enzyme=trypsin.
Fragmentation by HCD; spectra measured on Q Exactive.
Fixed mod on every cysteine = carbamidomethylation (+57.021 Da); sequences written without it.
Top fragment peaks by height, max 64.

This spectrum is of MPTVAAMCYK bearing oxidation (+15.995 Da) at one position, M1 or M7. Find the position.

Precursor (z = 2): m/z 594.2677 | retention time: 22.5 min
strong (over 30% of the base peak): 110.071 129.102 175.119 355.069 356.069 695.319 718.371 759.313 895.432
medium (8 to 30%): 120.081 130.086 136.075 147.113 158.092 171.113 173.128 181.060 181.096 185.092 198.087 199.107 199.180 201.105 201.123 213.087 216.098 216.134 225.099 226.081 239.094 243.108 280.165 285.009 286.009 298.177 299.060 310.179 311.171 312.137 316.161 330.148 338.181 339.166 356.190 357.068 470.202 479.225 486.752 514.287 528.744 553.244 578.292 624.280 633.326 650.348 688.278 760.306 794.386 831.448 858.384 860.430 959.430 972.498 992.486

The site that agrees with y6 at 759.313, y7 at 858.384 and y8 at 959.430 is M7 and not M1. The modification is assigned to M7: MPTVAAM[Oxidation]CYK.

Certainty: 99%
Fragment annotation: 759.313 y6 | 129.102 y1-H2O | 695.319 y6-CH4SO | 895.432 y8-CH4SO | 794.386 y7-CH4SO | 959.430 y8 | 858.384 y7 | 330.148 b3 | 470.202 y3 | 147.113 y1 | 136.075 imm Y | 624.280 y5-CH4SO | 688.278 y5 | 312.137 b3-H2O | 201.105 a2 | 310.179 y2 | 528.744 y9++ | 992.486 y9-CH4SO | 553.244 y4-CH4SO | 130.086 y1-NH3